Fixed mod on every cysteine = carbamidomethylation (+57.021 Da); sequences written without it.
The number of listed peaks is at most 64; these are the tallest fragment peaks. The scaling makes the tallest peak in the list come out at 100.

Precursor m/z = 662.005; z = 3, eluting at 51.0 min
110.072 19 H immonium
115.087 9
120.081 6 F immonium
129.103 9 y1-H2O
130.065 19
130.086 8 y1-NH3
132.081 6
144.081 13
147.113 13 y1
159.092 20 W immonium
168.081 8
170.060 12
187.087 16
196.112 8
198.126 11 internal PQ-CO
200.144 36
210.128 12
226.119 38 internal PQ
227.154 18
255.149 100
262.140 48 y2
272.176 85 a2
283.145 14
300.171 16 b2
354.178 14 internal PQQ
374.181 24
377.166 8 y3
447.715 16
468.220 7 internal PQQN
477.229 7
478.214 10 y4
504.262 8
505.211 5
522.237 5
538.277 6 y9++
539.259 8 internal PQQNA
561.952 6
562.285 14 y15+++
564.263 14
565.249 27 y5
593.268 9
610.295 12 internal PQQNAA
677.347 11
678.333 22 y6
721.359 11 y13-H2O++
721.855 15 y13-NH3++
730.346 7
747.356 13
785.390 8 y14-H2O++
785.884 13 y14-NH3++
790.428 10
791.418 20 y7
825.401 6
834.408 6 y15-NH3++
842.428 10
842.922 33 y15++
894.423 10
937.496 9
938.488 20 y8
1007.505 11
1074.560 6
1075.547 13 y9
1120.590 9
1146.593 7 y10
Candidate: WLPQQNAAHFLLSTN[Deamidated]DK (firm)
Modifications: deamidation on N15 | Theoretical neutral mass: 1982.9850 Da | Observed mass: 1982.993 Da | Order not shown by the fragments: W1-L2, P3-A7

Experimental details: Taxon: Homo sapiens. Enzymatic digestion was performed using trypsin. These are HCD spectra.